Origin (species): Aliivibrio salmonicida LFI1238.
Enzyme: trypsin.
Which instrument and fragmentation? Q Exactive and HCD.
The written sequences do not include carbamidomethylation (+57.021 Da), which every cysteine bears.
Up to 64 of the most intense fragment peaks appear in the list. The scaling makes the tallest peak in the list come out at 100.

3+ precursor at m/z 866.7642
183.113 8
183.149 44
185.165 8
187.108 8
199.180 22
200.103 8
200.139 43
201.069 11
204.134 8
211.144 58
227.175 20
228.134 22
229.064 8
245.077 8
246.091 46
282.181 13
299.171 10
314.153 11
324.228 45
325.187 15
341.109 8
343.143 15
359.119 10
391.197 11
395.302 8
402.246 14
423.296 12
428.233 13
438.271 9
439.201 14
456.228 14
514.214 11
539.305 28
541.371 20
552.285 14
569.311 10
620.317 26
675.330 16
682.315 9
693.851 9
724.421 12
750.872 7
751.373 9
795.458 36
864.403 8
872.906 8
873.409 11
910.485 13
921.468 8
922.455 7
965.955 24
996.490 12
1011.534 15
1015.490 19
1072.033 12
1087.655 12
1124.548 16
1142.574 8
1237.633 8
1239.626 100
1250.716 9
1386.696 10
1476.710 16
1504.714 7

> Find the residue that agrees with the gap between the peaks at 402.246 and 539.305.
Difference 137.059, in line with histidine (H) (residue mass 137.059).

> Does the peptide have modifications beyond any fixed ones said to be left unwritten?
No reportable modification.

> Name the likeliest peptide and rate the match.
MNPLLVSVEDNFPMTDAGKHNIR
How sure: 0.99

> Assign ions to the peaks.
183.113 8 none
183.149 44 internal-PL-CO
185.165 8 none
187.108 8 internal-VS
199.180 22 internal-LL-CO
200.103 8 none
200.139 43 internal-NI-CO
201.069 11 none
204.134 8 none
211.144 58 internal-PL
227.175 20 internal-LL
228.134 22 internal-NI
229.064 8 b2-NH3
245.077 8 internal-ED
246.091 46 b2
282.181 13 none
299.171 10 none
314.153 11 none
324.228 45 internal-PLL
325.187 15 internal-NPL
341.109 8 internal-EDN-H2O
343.143 15 b3
359.119 10 internal-EDN
391.197 11 none
395.302 8 none
402.246 14 y3
423.296 12 internal-PLLV
428.233 13 a4
438.271 9 internal-NPLL
439.201 14 b4-NH3
456.228 14 b4
514.214 11 none
539.305 28 y4
541.371 20 none
552.285 14 b5-NH3
569.311 10 b5
620.317 26 y11++
675.330 16 none
682.315 9 none
693.851 9 y12++
724.421 12 y6
750.872 7 y13++
751.373 9 y13++ isotope
795.458 36 y7
864.403 8 none
872.906 8 y15++
873.409 11 y15++ isotope
910.485 13 y8
921.468 8 none
922.455 7 none
965.955 24 y17++
996.490 12 none
1011.534 15 y9
1015.490 19 y18++
1072.033 12 y19++
1087.655 12 none
1124.548 16 none
1142.574 8 y10
1237.633 8 none
1239.626 100 y11
1250.716 9 none
1386.696 10 y12
1476.710 16 none
1504.714 7 none
Probable co-eluting peptide: AQVVVLGAGPAGYSAAFR, charge 2, m/z 867.47; its peaks: b2 200.103, b3 299.171, y10 996.490, y12 1124.548, y13 1237.633